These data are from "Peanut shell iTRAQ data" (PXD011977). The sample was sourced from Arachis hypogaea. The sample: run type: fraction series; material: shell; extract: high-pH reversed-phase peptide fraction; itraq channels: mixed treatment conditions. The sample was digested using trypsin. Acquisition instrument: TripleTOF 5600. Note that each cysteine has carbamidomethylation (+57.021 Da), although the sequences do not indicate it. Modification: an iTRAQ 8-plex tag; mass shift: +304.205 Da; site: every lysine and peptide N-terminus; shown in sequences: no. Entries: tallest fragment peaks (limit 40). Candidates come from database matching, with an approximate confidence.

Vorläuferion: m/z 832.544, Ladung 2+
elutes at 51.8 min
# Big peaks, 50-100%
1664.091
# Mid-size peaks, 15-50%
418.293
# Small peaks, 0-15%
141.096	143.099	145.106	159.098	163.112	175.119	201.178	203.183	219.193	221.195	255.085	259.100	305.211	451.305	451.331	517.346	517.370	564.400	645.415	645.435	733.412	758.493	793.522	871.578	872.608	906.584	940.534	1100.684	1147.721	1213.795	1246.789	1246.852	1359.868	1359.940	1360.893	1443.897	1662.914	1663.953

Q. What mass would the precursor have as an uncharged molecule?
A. 1663.073 Da, the result of (m/z minus 1.00728) times 2.

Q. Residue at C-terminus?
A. K (lysine).

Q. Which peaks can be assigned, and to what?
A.
* 451.305 = y1+
* 564.400 = y2+
* 906.584 = y5+
* 1147.721 = y7+
* 1246.789 = y8+
* 418.293 = b1+
* 517.370 = b2+
* 645.415 = b3+
* 758.493 = b4+
* 871.578 = b5+
* 1100.684 = b7+
* 1213.795 = b8+
* 305.211 = intact tag

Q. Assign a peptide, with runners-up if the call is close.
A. LVQIITQLK (99%)

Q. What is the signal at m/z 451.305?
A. At m/z 451.305: y1+, corresponding to the last residue (K), charge 1+.

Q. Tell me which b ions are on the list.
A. b1, b2, b3, b4, b5, b7 and b8.

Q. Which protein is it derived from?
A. Eukaryotic translation initiation factor 5B (Ahy_A09g041678, A0A445BDH9), residues 972 to 980; number of other genes with the same peptide: 1.